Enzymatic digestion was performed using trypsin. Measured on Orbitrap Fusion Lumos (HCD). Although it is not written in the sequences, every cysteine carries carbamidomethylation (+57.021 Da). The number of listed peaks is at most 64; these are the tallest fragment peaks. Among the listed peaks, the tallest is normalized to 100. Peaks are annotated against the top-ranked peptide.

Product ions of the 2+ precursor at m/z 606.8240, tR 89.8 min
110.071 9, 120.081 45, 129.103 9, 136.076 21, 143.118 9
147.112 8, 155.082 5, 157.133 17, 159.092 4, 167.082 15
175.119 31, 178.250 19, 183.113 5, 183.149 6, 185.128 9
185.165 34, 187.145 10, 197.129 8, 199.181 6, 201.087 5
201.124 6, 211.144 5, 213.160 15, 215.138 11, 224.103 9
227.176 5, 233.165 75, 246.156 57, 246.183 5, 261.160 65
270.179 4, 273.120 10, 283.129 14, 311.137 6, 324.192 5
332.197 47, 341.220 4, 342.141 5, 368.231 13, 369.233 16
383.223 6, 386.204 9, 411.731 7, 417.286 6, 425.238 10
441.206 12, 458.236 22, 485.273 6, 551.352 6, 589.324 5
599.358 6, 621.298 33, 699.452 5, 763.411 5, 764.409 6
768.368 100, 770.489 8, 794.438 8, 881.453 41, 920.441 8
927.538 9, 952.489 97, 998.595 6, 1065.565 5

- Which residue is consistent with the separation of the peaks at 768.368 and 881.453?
  The step is 113.085; leucine or isoleucine (L/I) has residue mass 113.084 and matches it.

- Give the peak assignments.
  y1 +R	175.119
y2 +A	246.156
y4 +PD	458.236
y5 +Y	621.298
y6 +F	768.368
y7 +I	881.453
y8 +A	952.489
y9 +L	1065.565
b2 +FL	261.160
b3 +A	332.197
y4-NH3	441.206
a2	233.165
internal LA-CO	157.133
internal LA	185.128
internal FY	311.137
F immonium	120.081
Y immonium	136.076

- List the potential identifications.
  FLAIFYPDAR
Conf.: 99%
Could also be: none

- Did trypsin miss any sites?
  None.